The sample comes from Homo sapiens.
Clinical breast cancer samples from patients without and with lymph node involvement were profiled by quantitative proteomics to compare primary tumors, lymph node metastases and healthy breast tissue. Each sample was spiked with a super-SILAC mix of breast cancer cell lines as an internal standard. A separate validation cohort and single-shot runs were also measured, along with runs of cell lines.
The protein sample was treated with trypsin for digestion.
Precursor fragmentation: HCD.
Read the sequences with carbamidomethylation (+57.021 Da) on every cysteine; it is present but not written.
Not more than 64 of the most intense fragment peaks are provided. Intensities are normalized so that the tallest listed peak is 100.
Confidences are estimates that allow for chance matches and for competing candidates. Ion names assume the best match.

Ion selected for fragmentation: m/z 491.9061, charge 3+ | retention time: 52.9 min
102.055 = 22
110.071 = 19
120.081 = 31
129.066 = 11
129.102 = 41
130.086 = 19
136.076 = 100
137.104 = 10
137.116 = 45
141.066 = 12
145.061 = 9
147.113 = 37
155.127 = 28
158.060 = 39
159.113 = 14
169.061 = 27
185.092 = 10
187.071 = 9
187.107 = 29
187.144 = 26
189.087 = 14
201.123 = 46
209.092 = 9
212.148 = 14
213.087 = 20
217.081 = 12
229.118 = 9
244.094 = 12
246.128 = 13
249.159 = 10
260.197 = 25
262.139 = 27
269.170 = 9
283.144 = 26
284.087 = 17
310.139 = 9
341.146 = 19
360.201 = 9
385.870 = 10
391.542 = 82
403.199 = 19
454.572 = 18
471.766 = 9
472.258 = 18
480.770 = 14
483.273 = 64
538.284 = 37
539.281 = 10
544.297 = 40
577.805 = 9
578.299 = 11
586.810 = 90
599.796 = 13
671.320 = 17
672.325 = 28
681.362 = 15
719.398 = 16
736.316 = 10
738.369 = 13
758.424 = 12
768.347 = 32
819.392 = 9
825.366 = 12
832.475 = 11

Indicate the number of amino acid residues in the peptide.
It contains 13 residues.

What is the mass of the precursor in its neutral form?
1472.696 Da, which is the difference m/z − 1.00728 multiplied by 3.

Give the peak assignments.
147.113 = y1 | 260.197 = y2 | 719.398 = y6 | 360.201 = y6++ | 832.475 = y7 | 480.770 = y8++ | 538.284 = y9++ | 586.810 = y10++ | 391.542 = y10+++ | 187.071 = b2 | 129.102 = y1-H2O | 130.086 = y1-NH3 | 471.766 = y8-H2O++ | 472.258 = y8-NH3++ | 577.805 = y10-H2O++ | 578.299 = y10-NH3++ | 169.061 = b2-H2O | 284.087 = b3-H2O | 102.055 = a1 | 341.146 = PDQ internal

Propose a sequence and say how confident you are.
EGDPDQLSKDELK
Estimated probability: 99%
Not ruled out: none